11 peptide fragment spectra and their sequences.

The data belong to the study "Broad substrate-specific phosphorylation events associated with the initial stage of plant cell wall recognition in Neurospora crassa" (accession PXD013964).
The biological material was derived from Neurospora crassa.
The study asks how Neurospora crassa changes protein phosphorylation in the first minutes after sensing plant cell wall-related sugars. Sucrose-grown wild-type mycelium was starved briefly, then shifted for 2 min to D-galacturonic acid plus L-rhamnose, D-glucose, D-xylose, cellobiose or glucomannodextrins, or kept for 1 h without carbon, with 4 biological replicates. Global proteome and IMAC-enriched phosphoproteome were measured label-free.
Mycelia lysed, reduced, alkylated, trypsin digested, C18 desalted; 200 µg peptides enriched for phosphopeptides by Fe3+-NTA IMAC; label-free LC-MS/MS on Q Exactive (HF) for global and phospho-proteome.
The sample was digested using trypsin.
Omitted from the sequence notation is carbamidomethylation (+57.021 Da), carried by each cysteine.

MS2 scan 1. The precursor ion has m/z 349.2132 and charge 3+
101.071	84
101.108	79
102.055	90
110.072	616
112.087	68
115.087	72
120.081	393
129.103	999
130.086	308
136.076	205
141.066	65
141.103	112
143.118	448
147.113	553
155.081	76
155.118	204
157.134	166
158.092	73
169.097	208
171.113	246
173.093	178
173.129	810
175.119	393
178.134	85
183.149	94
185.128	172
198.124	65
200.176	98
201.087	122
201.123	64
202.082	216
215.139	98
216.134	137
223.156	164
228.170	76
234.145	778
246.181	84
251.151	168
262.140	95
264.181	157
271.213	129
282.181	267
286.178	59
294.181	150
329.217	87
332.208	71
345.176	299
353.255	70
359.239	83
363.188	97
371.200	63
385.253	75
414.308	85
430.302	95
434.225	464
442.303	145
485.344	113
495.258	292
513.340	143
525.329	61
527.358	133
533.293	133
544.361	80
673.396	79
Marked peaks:
y(1) +K 147.113
y(2) +S 234.145
y(3) +E 363.188
y(4) +A 434.225
y(5) +V 533.293
b(2) +KV 228.170
b(3) +T 329.217
b(4) +L 442.303
b(5) +A 513.340
y(1)-H2O 129.103
y(1)-NH3 130.086
y(2)-H2O 216.134
y(3)-H2O 345.176
y(3)-H2O^2 173.093
a(1) 101.108
a(2) 200.176
a(4) 414.308
a(5) 485.344
TLA internal 286.178
imm E 102.055
Peptide call: KVTLAVAESK
Confidence: 99%
Monoisotopic mass: 1044.6179 Da | Backbone bonds with an ion: 8 of 9

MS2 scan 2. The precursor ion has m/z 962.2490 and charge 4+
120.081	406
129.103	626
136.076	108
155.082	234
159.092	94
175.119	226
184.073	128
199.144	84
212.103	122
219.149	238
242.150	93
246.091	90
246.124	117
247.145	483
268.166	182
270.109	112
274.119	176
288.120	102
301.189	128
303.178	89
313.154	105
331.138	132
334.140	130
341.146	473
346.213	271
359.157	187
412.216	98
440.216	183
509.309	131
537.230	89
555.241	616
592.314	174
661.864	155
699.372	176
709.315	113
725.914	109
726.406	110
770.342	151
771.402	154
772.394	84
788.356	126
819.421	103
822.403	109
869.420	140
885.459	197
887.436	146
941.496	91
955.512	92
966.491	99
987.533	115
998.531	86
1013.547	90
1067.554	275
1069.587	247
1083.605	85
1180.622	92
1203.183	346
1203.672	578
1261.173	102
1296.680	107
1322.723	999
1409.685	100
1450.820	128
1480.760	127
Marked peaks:
y(1) +R 175.119
y(7) 885.459
y(8) +I 998.531
y(9) +A 1069.587
y(12) +PGV 1322.723
y(12)^2 661.864
y(13) +K 1450.820
y(13)^2 725.914
y(22)^2 1203.183
b(2) +SW 274.119
b(3) +G 331.138
b(8) 788.356
b(9) +V 887.436
b(8)-H2O 770.342
b(9)-H2O 869.420
a(2) 246.124
PGG internal 212.103
AAV internal 242.150
AVP internal 268.166
DPG internal 270.109
DTA internal 288.120
FDA internal 334.140
PGGE internal 341.146
DTAA internal 359.157
PGGEV internal 440.216
PGLLQ internal 509.309
PGGEVD internal 555.241
imm F 120.081
imm Y 136.076
imm W 159.092
Peptide call: SWGVDTAAVPGGEVDPGLLQFDALKPGVAITNFGYKR
Confidence: 90%
Monoisotopic mass: 3844.9788 Da | Backbone bonds with an ion: 11 of 36

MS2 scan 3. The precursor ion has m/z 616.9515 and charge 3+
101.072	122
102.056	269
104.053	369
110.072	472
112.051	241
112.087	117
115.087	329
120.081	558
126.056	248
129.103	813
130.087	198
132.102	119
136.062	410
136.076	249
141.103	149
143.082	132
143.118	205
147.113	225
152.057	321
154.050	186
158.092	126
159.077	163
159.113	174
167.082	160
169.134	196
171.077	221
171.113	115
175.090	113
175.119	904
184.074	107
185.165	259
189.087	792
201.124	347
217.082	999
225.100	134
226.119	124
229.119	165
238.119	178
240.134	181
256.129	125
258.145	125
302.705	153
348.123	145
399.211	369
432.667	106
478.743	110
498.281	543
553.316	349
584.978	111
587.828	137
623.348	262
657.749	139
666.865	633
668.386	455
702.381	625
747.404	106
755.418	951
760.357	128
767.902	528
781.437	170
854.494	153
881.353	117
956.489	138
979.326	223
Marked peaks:
y(1) +R 175.119
y(7) 781.437
y(10)^2 +PAR 553.316
b(2) +SE 217.082
b(3) +M 348.123
y(1)-NH3 158.092
y(11)-H3PO4^2 587.828
y(12)-H3PO4^2 623.348
y(13)-H3PO4^2 666.865
y(14)-H3PO4^2 702.381
y(15)-H3PO4^2 767.902
a(2) 189.087
imm E 102.056
imm M 104.053
imm H 110.072
imm R-NH3 112.087
Peptide call: SEMASAS[+79.9663]PARPALSHTR
Confidence: 99%
Monoisotopic mass: 1847.8349 Da | Backbone bonds with an ion: 5 of 16

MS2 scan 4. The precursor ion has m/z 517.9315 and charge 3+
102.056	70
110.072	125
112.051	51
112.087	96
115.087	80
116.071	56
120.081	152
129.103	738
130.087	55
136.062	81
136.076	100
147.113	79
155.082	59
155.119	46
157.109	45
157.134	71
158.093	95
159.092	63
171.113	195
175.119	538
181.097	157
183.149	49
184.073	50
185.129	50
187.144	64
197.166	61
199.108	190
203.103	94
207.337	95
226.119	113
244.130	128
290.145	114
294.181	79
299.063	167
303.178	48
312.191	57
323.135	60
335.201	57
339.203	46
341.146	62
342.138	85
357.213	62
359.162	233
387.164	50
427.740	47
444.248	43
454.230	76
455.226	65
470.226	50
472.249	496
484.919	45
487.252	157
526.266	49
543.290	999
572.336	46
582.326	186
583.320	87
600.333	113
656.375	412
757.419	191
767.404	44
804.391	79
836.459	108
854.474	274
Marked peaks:
y(1) +R 175.119
y(2) +D 290.145
b(2) +KD 244.130
b(3) +D 359.162
b(4) +K 487.252
b(5) +I 600.333
y(1)-H2O 157.109
y(1)-NH3 158.093
y(4)-H3PO4 472.249
y(5)-H3PO4 543.290
y(6)-H3PO4 656.375
y(7)-H3PO4 757.419
y(8)-H3PO4 854.474
y(8)-H3PO4^2 427.740
b(2)-H2O 226.119
b(3)-H2O 341.146
b(4)-NH3 470.226
b(5)-H2O 582.326
b(5)-NH3 583.320
IA-CO internal 157.134
PT-CO internal 171.113
PT-H2O internal 181.097
IA internal 185.129
PT internal 199.108
IPT-H2O internal 294.181
IPT internal 312.191
DKI internal 357.213
imm R-NH3 112.087
Peptide call: KDDKIPTIAIS[+79.9663]DR
Confidence: 99%
Monoisotopic mass: 1550.7705 Da | Backbone bonds with an ion: 6 of 12

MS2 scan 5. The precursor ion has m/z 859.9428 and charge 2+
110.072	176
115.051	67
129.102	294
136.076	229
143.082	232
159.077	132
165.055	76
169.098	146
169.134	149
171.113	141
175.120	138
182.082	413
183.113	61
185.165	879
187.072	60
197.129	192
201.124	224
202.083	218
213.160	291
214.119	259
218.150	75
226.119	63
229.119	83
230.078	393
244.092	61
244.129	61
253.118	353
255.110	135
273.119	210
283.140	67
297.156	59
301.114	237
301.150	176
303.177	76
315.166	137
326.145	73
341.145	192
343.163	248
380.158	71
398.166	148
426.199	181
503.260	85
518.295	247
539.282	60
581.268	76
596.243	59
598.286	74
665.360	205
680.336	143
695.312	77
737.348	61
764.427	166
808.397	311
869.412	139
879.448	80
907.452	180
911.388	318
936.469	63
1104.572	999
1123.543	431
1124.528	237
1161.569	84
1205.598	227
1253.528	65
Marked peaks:
y(2) +AK 218.150
y(6) 518.295
y(7) +F 665.360
y(8) +V 764.427
y(9) +D 879.448
y(10) +G 936.469
y(12) +PA 1104.572
y(13) +T 1205.598
b(2) +AA 143.082
b(3) +A 214.119
b(4) +S 301.150
y(1)-H2O 129.102
y(2)-NH3 201.124
b(4)-H2O 283.140
b(5)-NH3 398.166
b(7)-NH3 598.286
GGS internal 202.083
PAG internal 226.119
AGD internal 244.092
GSV internal 244.129
ASN-H2O internal 255.110
ASN internal 273.119
NVT-H2O internal 297.156
NVT internal 315.166
PAGD internal 341.145
AGDV internal 343.163
Peptide call: AAASNVTPAGDVFGGSVAK
Confidence: 99%
Monoisotopic mass: 1717.8635 Da | Backbone bonds with an ion: 11 of 18

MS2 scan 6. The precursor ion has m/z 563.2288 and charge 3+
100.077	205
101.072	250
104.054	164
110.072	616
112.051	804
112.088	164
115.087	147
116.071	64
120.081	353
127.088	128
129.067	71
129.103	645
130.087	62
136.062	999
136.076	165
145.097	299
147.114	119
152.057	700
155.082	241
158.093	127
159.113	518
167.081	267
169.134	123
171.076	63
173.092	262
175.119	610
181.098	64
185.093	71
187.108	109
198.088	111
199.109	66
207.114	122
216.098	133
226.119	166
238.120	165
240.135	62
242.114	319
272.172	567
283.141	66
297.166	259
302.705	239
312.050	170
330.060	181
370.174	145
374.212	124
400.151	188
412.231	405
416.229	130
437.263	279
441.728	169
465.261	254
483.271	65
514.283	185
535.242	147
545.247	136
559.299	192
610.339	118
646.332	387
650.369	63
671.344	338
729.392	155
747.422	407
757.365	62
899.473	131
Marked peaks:
y(1) +R 175.119
y(2) +P 272.172
b(3) +MMH 400.151
y(1)-NH3 158.093
y(4)-H3PO4 412.231
y(5)-H3PO4 559.299
y(6)-H3PO4 646.332
imm Q 101.072
imm M 104.054
imm H 110.072
imm R-NH3 112.088
imm F 120.081
Peptide call: MMHSNSQQSFAS[+79.9663]PR
Confidence: 90%
Monoisotopic mass: 1686.6644 Da | Backbone bonds with an ion: 3 of 13

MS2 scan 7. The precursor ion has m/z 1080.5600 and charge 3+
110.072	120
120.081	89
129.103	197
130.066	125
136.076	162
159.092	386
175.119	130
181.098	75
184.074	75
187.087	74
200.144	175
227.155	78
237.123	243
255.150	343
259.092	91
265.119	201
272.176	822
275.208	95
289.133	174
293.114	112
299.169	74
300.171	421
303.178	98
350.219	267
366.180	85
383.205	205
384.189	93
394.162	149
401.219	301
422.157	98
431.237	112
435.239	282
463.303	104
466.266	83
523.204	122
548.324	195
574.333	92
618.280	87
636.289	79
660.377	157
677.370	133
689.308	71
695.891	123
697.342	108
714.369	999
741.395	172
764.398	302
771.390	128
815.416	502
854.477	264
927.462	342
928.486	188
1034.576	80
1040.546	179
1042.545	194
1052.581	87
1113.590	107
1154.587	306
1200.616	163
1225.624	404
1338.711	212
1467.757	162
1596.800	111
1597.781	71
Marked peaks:
y(1) +R 175.119
y(2) +Q 303.178
y(3) +Q 431.237
y(5) +PW 714.369
y(6) +T 815.416
y(8) +NI 1042.545
y(9) +A 1113.590
y(10) +S 1200.616
b(3) +LVH 350.219
b(4) +I 463.303
b(6) +YD 741.395
b(7) +L 854.477
b(9) +PT 1052.581
y(5)-NH3 697.342
b(9)-H2O 1034.576
b(10)-H2O^2 574.333
b(12)-H2O^2 660.377
b(13)-H2O^2 695.891
ANI internal 299.169
imm H 110.072
imm Y 136.076
imm W 159.092
Peptide call: LVHIYDLPTLATALSSADSASANITPWQQR
Confidence: 90%
Monoisotopic mass: 3238.6622 Da | Backbone bonds with an ion: 13 of 29

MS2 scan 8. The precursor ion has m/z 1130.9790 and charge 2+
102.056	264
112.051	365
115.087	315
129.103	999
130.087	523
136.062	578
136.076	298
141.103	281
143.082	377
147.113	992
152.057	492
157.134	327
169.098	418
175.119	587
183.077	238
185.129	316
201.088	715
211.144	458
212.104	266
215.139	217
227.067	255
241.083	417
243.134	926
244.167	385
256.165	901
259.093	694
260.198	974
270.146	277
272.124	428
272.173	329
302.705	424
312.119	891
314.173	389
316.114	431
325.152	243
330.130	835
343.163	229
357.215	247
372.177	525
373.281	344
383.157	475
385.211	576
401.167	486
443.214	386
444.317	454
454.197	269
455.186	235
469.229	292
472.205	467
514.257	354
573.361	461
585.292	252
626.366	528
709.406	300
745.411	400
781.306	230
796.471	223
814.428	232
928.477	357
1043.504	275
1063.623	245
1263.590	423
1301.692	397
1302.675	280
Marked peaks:
y(1) +K 147.113
y(2) +I 260.198
y(3) +I 373.281
y(4) +A 444.317
y(5) +E 573.361
y(7) +GD 745.411
b(2) +AA 143.082
b(3) +I 256.165
b(4) +E 385.211
b(5) +E 514.257
b(6) +A 585.292
y(1)-H2O 129.103
y(1)-NH3 130.087
y(8)-H3PO4 814.428
y(9)-H3PO4 928.477
y(10)-H3PO4 1043.504
y(12)-H3PO4 1263.590
a(2) 115.087
a(4) 357.215
EEA-H2O internal 312.119
AIE internal 314.173
AED internal 316.114
EEA internal 330.130
IEE internal 372.177
AIEE internal 443.214
imm E 102.056
imm Y 136.076
Peptide call: AAIEEAEDAGYDNS[+79.9663]GDEAIIK
Confidence: 99%
Monoisotopic mass: 2259.9420 Da | Backbone bonds with an ion: 11 of 20

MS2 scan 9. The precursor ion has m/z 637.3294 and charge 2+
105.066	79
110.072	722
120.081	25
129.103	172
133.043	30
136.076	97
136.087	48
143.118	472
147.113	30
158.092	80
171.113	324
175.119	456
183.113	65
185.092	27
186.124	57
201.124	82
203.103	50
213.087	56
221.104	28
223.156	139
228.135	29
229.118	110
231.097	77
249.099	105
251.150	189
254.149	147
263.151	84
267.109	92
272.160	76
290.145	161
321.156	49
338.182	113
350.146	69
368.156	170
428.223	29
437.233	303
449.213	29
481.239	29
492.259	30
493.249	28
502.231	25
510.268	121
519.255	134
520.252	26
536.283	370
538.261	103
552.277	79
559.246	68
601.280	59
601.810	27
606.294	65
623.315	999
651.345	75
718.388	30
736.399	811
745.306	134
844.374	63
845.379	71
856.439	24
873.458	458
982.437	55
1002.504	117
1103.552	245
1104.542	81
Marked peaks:
y(1) +R 175.119
y(2) +Y 338.182
y(4) +PT 536.283
y(5) +S 623.315
y(6) +L 736.399
y(7) +H 873.458
y(7)^2 437.233
y(8) +E 1002.504
y(9) +T 1103.552
y(9)^2 552.277
y(10)^2 +V 601.810
b(2) +AV 171.113
b(3) +T 272.160
b(5) +EH 538.261
b(6) +L 651.345
y(1)-NH3 158.092
y(2)-NH3 321.156
y(4)-NH3 519.255
y(5)-NH3 606.294
y(6)-H2O 718.388
y(7)-NH3 856.439
y(7)-H2O^2 428.223
b(3)-H2O 254.149
b(5)-H2O 520.252
a(2) 143.118
a(5) 510.268
VT-H2O internal 183.113
SP internal 185.092
VT internal 201.124
TE-CO internal 203.103
TE-H2O internal 213.087
HL-CO internal 223.156
TE internal 231.097
EH-H2O internal 249.099
HL internal 251.150
EH internal 267.109
TEH-H2O internal 350.146
TEH internal 368.156
TEHL internal 481.239
imm H 110.072
imm Y 136.076
Peptide call: AVTEHLSPTYR
Confidence: 99%
Monoisotopic mass: 1272.6463 Da | Backbone bonds with an ion: 9 of 10

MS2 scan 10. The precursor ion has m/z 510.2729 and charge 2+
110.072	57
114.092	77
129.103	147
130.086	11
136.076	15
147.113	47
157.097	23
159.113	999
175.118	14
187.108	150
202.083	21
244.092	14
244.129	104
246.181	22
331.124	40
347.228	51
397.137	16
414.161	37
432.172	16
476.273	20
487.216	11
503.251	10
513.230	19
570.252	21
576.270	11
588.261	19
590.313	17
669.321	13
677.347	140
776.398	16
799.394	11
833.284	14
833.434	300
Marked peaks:
y(1) +K 147.113
y(2) +V 246.181
y(3) +T 347.228
y(4) +E 476.273
y(5) +N 590.313
y(6) +S 677.347
y(8) +GV 833.434
b(2) +SV 187.108
b(3) +G 244.129
y(1)-H2O 129.103
y(1)-NH3 130.086
a(2) 159.113
VG internal 157.097
SN internal 202.083
NE internal 244.092
SNE internal 331.124
SNET internal 432.172
Peptide call: SVGVSNETVK
Confidence: 99%
Monoisotopic mass: 1018.5295 Da | Backbone bonds with an ion: 8 of 9

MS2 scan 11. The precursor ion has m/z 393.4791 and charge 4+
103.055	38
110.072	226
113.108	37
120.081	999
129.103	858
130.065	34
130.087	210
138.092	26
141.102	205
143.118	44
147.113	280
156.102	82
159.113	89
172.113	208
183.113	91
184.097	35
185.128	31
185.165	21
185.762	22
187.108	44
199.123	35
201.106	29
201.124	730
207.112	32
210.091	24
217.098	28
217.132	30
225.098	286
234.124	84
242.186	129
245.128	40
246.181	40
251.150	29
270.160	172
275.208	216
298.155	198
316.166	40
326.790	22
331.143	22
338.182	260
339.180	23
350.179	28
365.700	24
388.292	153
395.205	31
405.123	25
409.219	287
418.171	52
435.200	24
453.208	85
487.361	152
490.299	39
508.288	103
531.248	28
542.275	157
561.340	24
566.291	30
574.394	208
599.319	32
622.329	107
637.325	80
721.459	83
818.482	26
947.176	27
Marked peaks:
y(1) +K 147.113
y(2) +K 275.208
y(3) +I 388.292
y(4) +V 487.361
y(5) +S 574.394
y(6) +F 721.459
b(4) 453.208
b(5) +I 566.291
b(6) +A 637.325
y(1)-H2O 129.103
y(1)-NH3 130.087
y(7)-NH3 818.482
b(4)-H2O 435.200
a(2) 201.124
SV-CO internal 159.113
IA internal 185.128
SV internal 187.108
SH internal 225.098
IK internal 242.186
HI internal 251.150
LSH internal 338.182
SHIA internal 409.219
imm H 110.072
imm F 120.081
Peptide call: DLSHIAVNFSVIKK
Confidence: 99%
Monoisotopic mass: 1569.8879 Da | Backbone bonds with an ion: 9 of 13